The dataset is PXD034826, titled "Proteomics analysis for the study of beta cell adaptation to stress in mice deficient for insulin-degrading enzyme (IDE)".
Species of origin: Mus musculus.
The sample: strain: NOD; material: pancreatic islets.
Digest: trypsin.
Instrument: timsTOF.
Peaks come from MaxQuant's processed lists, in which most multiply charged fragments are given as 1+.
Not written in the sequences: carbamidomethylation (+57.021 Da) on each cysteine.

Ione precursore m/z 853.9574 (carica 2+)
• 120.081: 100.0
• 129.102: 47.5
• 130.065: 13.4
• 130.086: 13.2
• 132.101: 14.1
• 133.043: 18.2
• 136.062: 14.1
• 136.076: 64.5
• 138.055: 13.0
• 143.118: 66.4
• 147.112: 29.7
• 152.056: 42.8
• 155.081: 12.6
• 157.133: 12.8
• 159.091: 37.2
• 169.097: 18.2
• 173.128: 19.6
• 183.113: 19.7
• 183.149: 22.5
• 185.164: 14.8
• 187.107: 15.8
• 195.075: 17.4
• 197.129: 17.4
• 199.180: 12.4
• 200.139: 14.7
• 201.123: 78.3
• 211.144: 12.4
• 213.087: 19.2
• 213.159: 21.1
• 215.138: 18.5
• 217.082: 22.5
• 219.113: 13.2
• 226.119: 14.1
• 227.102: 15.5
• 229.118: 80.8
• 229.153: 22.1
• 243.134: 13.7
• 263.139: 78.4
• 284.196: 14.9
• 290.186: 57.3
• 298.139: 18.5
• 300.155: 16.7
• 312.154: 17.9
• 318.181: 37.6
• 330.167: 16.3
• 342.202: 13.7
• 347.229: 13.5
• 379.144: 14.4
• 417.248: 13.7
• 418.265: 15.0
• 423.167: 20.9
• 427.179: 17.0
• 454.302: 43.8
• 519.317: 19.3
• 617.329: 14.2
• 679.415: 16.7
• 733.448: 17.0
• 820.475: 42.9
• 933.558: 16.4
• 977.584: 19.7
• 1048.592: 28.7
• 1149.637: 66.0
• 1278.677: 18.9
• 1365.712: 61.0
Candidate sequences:
- LDISETDLSTLTASIK (prob. 99%)
Mods: none
Chemical formula: C73H127N17O29
Calculated mass: 1705.8986 Da
Cleavages seen: 12 of 15
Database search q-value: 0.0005
Source protein: Filamin-B (Flnb, Q80X90)
Residues: 1928-1943
Neutral mass: 1705.900 Da
Peptide ends: one end was not made by the enzyme
Labelled peaks:
129.10 → y1-H2O
130.09 → y1-NH3
147.11 → y1
201.12 → a2
229.12 → b2
312.15 → internal-ISE-H2O
330.17 → internal-ISE
342.20 → b3
347.23 → y3
418.27 → y4
519.32 → y5
733.45 → y7
820.48 → y8
933.56 → y9
1048.59 → y10
1149.64 → y11
1278.68 → y12
1365.71 → y13